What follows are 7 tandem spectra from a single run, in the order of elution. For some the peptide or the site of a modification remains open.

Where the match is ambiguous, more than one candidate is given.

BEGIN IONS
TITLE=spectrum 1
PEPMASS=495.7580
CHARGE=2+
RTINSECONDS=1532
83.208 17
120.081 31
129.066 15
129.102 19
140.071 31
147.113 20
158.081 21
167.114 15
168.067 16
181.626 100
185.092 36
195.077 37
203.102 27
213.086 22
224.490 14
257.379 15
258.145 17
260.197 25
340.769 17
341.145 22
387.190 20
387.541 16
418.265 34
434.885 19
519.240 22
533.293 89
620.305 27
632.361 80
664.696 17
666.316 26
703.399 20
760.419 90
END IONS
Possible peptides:
1. ETGAVDSALK - confident, 99%
Marked peaks:
y1	147.11
y2	260.20
y4	418.27
y5	533.29
y6	632.36
y7	703.40
y8	760.42
y1-H2O	129.10
y5-H2O^2+	258.15
b2-H2O	213.09
b4-H2O	341.15
a2	203.10
int(GA)	129.07
int(DSAL)	387.19

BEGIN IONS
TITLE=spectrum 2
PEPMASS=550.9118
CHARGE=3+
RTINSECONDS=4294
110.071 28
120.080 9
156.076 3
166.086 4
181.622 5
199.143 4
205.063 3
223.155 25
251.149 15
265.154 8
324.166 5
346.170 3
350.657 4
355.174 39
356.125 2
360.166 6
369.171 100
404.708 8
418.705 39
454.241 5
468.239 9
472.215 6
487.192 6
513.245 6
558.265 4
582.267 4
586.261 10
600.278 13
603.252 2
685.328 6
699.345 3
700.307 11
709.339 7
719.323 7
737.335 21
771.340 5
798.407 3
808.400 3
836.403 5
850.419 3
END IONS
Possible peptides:
1. GM(+15.99)VDSVFQAPMGTGTH - likely, 80%
Marked peaks:
y1	156.08
y5	472.22
y6	603.25
y7	700.31
y7^2+	350.66
y8	771.34
b2	205.06
imm(H)	110.07
imm(F)	120.08

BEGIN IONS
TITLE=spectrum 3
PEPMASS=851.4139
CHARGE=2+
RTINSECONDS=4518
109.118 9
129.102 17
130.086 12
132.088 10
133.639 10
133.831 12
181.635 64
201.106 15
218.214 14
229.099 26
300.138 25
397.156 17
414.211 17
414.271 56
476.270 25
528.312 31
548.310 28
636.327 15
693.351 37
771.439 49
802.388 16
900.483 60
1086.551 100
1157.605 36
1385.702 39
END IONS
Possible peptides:
1. TTNPMAWEGSVNPAVK - probable, 90%
Marked peaks:
y4	414.27
y5	528.31
y8	771.44
y9	900.48
y10	1086.55
y11	1157.61
y13	1385.70
y13^2+	693.35
y1-H2O	129.10
y1-NH3	130.09
int(PMA)	300.14

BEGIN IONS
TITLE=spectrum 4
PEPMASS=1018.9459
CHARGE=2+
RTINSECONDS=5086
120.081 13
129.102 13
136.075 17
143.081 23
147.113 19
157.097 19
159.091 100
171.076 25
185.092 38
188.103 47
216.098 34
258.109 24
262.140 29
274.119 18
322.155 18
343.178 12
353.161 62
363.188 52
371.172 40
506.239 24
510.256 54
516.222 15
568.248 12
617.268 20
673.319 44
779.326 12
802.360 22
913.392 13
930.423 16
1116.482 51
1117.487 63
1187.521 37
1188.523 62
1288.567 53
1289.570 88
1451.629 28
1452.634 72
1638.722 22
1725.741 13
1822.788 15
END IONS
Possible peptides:
1. NTPSWYTAGEQEYFTDK - confident, 99%
Marked peaks:
y1	147.11
y2	262.14
y3	363.19
y4	510.26
y5	673.32
y6	802.36
y7	930.42
y9	1116.48
y10	1187.52
y11	1288.57
y12	1451.63
b2	216.10
y1-H2O	129.10
y7-NH3	913.39
b5-H2O	568.25
a2	188.10
int(PS-CO)	157.10
int(PS)	185.09
int(EQ)	258.11
int(SW)	274.12
int(PSW-H2O)	353.16
int(PSW)	371.17
imm(F)	120.08
imm(Y)	136.08
imm(W)	159.09
y9 M+1	1117.49

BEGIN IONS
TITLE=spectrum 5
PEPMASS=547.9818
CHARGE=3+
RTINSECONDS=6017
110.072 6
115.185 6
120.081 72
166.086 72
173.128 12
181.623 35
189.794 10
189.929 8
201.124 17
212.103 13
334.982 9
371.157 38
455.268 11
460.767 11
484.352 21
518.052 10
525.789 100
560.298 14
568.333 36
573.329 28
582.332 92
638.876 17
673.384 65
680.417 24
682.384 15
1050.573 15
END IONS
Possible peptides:
1. RGQKPLPGTDIISLF - probable, 90%
Marked peaks:
y1	166.09
b6	680.42
b10	1050.57
b10^2+	525.79
b11^2+	582.33
b12^2+	638.88
b13^2+	682.38
b11-H2O^2+	573.33
b13-H2O^2+	673.38
int(IS-CO)	173.13
int(IS)	201.12
int(PGTD)	371.16
imm(F)	120.08

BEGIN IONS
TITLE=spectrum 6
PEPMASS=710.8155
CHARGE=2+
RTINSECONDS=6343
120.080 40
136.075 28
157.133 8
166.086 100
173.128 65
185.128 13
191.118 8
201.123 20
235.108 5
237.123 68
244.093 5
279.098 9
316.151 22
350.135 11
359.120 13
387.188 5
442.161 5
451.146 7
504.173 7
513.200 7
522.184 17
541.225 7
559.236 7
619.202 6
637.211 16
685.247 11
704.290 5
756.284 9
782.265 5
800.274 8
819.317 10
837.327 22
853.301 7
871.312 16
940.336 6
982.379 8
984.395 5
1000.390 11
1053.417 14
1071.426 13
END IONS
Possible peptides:
1. SIDAGDYDYAIAF - confident, 99%
Marked peaks:
y1	166.09
y2	237.12
b2	201.12
b3	316.15
b4	387.19
b6	559.24
b8	837.33
b9	1000.39
b10	1071.43
b6-H2O	541.23
b7-H2O	704.29
b8-H2O	819.32
b9-H2O	982.38
b10-H2O	1053.42
a2	173.13
int(AI-CO)	157.13
int(AI)	185.13
int(YA)	235.11
int(DAG)	244.09
int(DY)	279.10
int(DYA)	350.14
int(DAGD)	359.12
int(YDY)	442.16
int(GDYD)	451.15
int(YDYA)	513.20
imm(F)	120.08
imm(Y)	136.08

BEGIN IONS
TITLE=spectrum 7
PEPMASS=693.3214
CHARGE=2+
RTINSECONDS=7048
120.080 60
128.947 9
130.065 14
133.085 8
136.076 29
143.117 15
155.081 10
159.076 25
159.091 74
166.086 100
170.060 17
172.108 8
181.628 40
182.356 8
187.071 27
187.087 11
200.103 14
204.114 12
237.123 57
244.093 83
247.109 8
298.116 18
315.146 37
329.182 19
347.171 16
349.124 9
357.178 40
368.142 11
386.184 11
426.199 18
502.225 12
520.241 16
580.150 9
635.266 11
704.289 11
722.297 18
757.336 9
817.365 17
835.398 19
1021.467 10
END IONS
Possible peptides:
1. DAGLYDSIWQAF - confident, 99%
Marked peaks:
y1	166.09
y2	237.12
b2	187.07
b3	244.09
b4	357.18
b5	520.24
b6	635.27
b7	722.30
b9	1021.47
y3-H2O	347.17
b5-H2O	502.23
b7-H2O	704.29
b8-H2O	817.37
a2	159.08
a4	329.18
int(QA-CO)	172.11
int(QA)	200.10
int(WQ)	315.15
int(WQA)	386.18
imm(F)	120.08
imm(Y)	136.08
imm(W)	159.09

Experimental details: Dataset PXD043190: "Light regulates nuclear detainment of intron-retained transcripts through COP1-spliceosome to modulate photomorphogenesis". Material from Arabidopsis thaliana was analysed. Sample details: genotype: DCS2 overexpression (YFP tag); treatment: immunoprecipitation bait DCS2 (YFP tag). The proteins underwent trypsin digestion. MS2 spectra: HCD, acquired on Orbitrap Fusion.